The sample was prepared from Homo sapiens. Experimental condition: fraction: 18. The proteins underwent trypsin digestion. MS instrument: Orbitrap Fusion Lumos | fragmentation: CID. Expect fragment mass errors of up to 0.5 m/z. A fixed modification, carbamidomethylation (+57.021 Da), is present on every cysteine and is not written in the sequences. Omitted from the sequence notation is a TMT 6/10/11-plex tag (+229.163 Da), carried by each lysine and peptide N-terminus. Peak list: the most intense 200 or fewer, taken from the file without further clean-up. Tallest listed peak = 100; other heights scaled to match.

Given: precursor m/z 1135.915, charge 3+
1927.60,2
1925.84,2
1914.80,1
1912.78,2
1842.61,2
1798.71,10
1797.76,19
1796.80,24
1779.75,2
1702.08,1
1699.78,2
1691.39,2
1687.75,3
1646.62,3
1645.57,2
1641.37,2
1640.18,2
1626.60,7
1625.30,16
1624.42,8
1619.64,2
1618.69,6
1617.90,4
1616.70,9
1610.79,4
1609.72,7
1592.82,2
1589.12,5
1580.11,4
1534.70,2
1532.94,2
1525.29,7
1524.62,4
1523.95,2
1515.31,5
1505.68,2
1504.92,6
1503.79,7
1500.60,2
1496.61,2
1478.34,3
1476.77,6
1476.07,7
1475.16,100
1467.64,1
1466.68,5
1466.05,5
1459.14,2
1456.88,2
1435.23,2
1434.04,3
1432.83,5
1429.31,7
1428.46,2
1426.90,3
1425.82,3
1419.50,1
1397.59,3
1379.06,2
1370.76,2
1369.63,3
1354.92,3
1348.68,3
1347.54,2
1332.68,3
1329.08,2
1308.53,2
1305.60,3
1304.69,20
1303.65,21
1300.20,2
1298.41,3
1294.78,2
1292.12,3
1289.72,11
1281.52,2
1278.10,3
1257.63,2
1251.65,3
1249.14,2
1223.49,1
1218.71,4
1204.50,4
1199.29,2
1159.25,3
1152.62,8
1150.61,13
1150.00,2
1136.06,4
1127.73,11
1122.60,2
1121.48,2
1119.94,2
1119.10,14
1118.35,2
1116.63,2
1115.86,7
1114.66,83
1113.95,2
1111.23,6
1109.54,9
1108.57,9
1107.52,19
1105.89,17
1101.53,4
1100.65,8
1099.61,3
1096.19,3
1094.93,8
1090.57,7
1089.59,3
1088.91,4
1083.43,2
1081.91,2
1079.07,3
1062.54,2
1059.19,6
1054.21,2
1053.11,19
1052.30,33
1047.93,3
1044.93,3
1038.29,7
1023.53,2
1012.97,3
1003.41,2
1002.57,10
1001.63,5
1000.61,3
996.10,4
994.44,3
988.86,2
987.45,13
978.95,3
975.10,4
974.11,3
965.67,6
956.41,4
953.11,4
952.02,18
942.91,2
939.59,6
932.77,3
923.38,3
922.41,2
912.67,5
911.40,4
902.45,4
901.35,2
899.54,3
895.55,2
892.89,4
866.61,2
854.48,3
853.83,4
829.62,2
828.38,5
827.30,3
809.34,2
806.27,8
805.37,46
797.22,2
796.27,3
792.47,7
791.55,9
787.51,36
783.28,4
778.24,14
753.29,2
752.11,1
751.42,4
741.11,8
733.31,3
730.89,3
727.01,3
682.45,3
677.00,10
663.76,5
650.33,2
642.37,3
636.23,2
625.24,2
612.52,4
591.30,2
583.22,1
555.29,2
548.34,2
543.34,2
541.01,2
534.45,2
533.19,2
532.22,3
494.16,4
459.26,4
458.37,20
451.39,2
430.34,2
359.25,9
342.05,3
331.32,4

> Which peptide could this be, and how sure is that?
  EVPGSEAARPEQEPPVAEPVPVCTIFSQR - 99%

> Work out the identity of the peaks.
y5 (650.33), y6 +T (751.42), y7 +C (911.40), y9 +PV (1107.52), y11 +PV (1303.65), y12 +E (1432.83), y13 +A (1503.79), y16 +PPV (1796.80), y21²⁺ (1218.71), y23²⁺ +AA (1289.72), y27²⁺ (1475.16), b1 +E (359.25), b2 +V (458.37), b6 (828.38), b7 +A (899.54), b11²⁺ (677.00), b13 +QE (1609.72), b13²⁺ (805.37), b16²⁺ +PPV (952.02), b17²⁺ +A (987.45), b18²⁺ +E (1052.30), b28²⁺ (1616.70), b2+i (459.26), y11+i (1304.69), y13+i (1504.92), b13+i (1610.79), y16+i (1797.76)

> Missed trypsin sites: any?
Missed sites: 0.

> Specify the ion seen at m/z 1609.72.
m/z 1609.72 is b13: the first 13 residues (EVPGSEAARPEQE), charge 1+.

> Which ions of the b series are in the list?
b1, b2, b6, b7, b11, b13, b16, b17, b18 and b28.